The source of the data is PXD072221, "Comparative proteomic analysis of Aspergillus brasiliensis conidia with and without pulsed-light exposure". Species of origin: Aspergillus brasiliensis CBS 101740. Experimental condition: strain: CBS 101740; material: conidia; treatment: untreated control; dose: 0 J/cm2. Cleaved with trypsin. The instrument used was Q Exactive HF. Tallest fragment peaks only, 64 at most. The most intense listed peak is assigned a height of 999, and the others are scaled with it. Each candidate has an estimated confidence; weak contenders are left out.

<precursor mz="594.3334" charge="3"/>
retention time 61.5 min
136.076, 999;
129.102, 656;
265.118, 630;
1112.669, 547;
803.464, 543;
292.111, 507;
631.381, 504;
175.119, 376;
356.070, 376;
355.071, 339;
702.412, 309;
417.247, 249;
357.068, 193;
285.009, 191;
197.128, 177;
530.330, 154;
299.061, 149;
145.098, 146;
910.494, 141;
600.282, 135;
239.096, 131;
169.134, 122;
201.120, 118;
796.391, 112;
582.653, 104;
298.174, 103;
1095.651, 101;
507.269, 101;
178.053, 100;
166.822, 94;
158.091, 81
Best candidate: YEFTKPVITATLLER
Reliability: confident, 99%
Not ruled out: none found
PTMs: none | Calculated mass: 1779.9771 Da | Share of listed intensity explained: 56% | Source protein: Dolichyl-diphosphooligosaccharide--protein glycosyltransferase subunit 1 (ASPBRDRAFT_368215, A0A1L9UUP9) | Order not shown by the fragments: Y1-K5, P6-I8, L13-E14
Peak labels: 136.076 (imm(Y)); 265.118 (a2); 1112.669 (y10); 803.464 (y7); 631.381 (y5); 175.119 (y1); 702.412 (y6); 417.247 (y3); 197.128 (int(PV)); 530.330 (y4); 169.134 (int(PV-CO)); 1095.651 (y10-NH3); 158.091 (y1-NH3)